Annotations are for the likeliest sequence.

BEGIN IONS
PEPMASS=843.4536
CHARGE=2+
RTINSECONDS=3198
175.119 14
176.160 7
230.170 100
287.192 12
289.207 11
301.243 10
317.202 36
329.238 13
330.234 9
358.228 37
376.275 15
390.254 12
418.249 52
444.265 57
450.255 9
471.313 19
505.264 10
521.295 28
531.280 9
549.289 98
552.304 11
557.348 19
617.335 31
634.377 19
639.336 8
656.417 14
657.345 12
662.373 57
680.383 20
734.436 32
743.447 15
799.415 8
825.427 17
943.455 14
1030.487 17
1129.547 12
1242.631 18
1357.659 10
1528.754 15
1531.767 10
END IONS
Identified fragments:
ion	m/z
y1	175.119
y6	617.335
y10	943.455
y11	1030.487
y12	1129.547
y13	1242.631
y14	1357.659
b1	329.238
b2	444.265
b3	557.348
b4	656.417
b5	743.447
a1	301.243
whole tag	230.170
Match: (+229.16)-VDIVSPGGDNAGSLR, confident
Modifications: a TMT 6/10/11-plex tag on the N-terminus; Backbone bonds with an ion: 7 of 14; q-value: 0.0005; Protein: G protein-regulated inducer of neurite outgrowth 1 (Gprin1, Q3UNH4); Residues: 178-192; Precursor neutral mass: 1684.893 Da; Order taken from the database: P6-D9, N10-L14

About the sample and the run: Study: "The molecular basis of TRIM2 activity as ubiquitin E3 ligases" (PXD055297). Species in the dataset: Homo sapiens and Mus musculus. The sample: method: TMT isobaric labelling, high pH reversed-phase fractionation, nanoLC-MS/MS DDA; fraction: fraction 10. Proteolysis: trypsin. The method of fragmentation was HCD.